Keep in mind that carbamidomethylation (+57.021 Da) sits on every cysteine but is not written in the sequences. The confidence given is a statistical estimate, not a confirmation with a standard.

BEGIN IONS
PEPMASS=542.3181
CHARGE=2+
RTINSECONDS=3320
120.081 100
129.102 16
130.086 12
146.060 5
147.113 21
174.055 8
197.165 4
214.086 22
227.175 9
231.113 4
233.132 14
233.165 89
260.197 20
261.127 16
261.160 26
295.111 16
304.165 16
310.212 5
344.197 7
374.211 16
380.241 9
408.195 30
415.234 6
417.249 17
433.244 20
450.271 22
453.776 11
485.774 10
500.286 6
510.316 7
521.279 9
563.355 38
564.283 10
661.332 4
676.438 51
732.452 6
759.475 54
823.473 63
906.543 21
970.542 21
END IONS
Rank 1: LFM(ox)ILW(kyn)LK - fairly high
Modified residues: oxidation on M3 and oxidation to kynurenine on W6
Error: +1.7 ppm
Matched intensity: 91%
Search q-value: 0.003
Observed mass: 1082.622 Da
Order not shown by the fragments: none
Fragment assignments: 120.081 is immonium F | 129.102 is y(1)-18 | 130.086 is y(1)-17 | 147.113 is y(1) | 227.175 is internal IL | 233.132 is internal M(ox)I-28 | 233.165 is a(2) | 260.197 is y(2) | 261.127 is internal M(ox)I | 261.160 is b(2) | 295.111 is internal FM(ox) | 304.165 is internal LW(kyn) | 344.197 is b(3)-64 | 374.211 is internal M(ox)IL | 408.195 is b(3) | 417.249 is internal ILW(kyn) | 433.244 is y(3)-17 | 450.271 is y(3) | 453.776 is y(7)-64^2 | 485.774 is y(7)^2 | 510.316 is parent-64^2 | 521.279 is b(4) | 563.355 is y(4) | 564.283 is internal M(ox)ILW(kyn) | 676.438 is y(5) | 759.475 is y(6)-64 | 823.473 is y(6) | 906.543 is y(7)-64 | 970.542 is y(7)

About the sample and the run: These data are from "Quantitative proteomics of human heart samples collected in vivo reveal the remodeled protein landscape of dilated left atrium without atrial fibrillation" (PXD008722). Organism(s): Homo sapiens. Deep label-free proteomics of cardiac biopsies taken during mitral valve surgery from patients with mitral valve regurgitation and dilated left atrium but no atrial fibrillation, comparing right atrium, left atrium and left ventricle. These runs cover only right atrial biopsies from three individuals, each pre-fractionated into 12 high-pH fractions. The sample: material: right atrium biopsy; clinical group: mitral valve regurgitation; fraction: 8. The proteins had been digested by trypsin. The instrument was Q Exactive, and the fragmentation method was HCD.